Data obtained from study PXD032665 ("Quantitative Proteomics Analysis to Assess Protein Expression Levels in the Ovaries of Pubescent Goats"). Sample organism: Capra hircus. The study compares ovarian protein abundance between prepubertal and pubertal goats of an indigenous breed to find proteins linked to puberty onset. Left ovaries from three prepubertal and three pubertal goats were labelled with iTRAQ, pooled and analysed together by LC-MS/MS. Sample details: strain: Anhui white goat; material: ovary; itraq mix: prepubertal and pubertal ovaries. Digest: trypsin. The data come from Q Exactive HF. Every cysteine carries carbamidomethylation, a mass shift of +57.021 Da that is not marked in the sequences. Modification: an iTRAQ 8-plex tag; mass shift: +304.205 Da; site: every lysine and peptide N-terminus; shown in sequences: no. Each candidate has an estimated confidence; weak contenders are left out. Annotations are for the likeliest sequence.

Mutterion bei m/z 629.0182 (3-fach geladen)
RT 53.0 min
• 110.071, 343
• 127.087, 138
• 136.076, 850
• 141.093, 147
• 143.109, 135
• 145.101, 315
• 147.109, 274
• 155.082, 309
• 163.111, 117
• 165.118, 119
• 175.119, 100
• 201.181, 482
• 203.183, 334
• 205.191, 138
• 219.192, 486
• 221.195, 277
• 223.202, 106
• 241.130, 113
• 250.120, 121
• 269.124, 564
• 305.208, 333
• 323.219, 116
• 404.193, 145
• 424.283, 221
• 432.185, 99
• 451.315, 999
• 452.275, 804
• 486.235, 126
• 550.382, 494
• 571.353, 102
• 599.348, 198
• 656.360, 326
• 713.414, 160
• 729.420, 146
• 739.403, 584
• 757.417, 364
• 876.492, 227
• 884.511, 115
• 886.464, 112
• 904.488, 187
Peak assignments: 451.315 [y1 +K], 550.382 [y2 +V], 884.511 [y5 +GNY], 452.275 [b1 +F], 599.348 [b2 +F], 656.360 [b3 +G], 757.417 [b4 +T], 904.488 [b5 +F], 739.403 [b4-H2O], 886.464 [b5-H2O], 424.283 [a1], 571.353 [a2], 729.420 [a4], 876.492 [a5], 127.087 [internal PG-CO], 155.082 [internal PG], 269.124 [internal PGN], 432.185 [internal PGNY], 136.076 [imm Y], 305.208 [whole tag]
Peptide: FFGTFPGNYVK (99%)
Modifications: only the fixed ones
Calculated monoisotopic mass: 1884.0395 Da
Mass error: -3.6 ppm
Bond coverage: 8 of 10
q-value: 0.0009
Measured neutral mass: 1884.033 Da
Residues the ladder does not order: G7-Y9